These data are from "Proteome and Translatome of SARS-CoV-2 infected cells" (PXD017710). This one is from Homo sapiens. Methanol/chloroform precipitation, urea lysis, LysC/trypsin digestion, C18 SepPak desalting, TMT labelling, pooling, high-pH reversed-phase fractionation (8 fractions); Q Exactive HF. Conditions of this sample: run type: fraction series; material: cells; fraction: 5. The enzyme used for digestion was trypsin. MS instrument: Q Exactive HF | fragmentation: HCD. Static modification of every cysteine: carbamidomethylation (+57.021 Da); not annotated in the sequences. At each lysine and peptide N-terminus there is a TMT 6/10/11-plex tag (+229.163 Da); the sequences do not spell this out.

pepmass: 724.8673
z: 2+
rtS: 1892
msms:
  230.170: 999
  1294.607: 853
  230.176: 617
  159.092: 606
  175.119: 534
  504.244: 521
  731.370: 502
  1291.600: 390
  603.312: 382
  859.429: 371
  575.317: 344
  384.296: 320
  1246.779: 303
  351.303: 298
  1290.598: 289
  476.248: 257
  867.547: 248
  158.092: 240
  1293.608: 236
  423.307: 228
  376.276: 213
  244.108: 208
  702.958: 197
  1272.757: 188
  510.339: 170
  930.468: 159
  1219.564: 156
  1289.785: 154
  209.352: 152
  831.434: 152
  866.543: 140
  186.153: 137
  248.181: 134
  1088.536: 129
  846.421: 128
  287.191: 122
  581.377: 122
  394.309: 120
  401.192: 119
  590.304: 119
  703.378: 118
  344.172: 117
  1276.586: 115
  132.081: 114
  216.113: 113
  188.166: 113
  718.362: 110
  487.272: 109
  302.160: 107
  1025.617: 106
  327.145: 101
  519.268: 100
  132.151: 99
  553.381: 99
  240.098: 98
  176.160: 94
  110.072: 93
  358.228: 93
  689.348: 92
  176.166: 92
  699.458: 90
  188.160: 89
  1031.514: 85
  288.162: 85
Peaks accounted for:
mz,ion
175.119,y1
519.268,y4
590.304,y5
718.362,y6
846.421,y7
287.191,b1
504.244,b3
603.312,b4
731.370,b5
859.429,b6
930.468,b7
1031.514,b8
1088.536,b9
158.092,y1-NH3
344.172,y2-NH3
401.192,y3-NH3
476.248,a3
575.317,a4
703.378,a5
831.434,a6
159.092,Imm-W
230.170,whole tag
Top hit: GGCVQQATGWR
Match confidence: confident
Chemical formula: C58[13C]4H98N19[15N]O18S | Calculated mass: 1447.7193 Da | Precursor error: +0.5 ppm | Bond coverage: 9 of 10 | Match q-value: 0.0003 | Source protein: RNA-binding protein 6 (RBM6, P78332) | Residues: 1055-1065 | Species: Homo sapiens | Neutral mass: 1447.720 Da